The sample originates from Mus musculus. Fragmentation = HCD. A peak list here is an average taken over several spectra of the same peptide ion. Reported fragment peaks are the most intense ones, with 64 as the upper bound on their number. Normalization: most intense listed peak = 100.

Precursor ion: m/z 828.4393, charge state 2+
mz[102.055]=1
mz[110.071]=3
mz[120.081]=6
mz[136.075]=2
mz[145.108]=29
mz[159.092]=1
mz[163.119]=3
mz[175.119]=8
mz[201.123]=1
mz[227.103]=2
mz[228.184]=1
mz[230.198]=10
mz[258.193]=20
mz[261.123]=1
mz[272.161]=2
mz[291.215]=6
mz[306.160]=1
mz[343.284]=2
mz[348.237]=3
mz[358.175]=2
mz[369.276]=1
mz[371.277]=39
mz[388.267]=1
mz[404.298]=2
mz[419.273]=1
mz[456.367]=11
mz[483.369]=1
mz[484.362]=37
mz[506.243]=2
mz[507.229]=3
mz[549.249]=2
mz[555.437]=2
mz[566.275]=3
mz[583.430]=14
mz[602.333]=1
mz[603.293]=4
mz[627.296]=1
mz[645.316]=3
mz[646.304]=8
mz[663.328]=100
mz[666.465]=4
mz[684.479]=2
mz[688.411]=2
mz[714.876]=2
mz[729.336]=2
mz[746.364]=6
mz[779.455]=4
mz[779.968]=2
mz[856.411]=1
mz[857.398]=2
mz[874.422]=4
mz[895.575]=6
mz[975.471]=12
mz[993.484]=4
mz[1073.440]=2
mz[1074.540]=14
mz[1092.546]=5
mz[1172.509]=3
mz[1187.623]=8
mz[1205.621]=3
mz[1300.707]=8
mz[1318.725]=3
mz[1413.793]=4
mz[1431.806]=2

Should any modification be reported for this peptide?
Yes, it bears an iTRAQ 4-plex tag on the N-terminus and phosphorylation on T7.

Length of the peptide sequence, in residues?
12 residues.

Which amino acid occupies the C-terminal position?
R, arginine.

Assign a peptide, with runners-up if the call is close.
(itraq4)-ILIVTQT(ph)PPYMR
Estimated probability: 0.99

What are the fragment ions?
Y immonium 136.075, cleaved tag 145.108, y1 175.119, internal-VT 201.123, a1 230.198, b1 258.193, internal-PY 261.123, y2 306.160, a2 343.284, internal-PPY 358.175, b2 371.277, a3 456.367, b3 484.362, y4-17 549.249, a4 555.437, y4 566.275, b4 583.430, y5-17 646.304, y5 663.328, b5-18 666.465, b5 684.479, y6-98 746.364, precursor-98^2+ 779.455, precursor-98^2+ 13C 779.968, y7-98 874.422, b7-98 895.575, y8-98 975.471, y8 1073.440, y9-98 1074.540, y9 1172.509, y11-98 1300.707

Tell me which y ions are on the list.
y1, y2, y4, y5, y8 and y9.

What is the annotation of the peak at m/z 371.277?
That peak, m/z 371.277, is b2: the first 2 residues (IL), charge 1+.

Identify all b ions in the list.
b1, b2, b3, b4 and b5.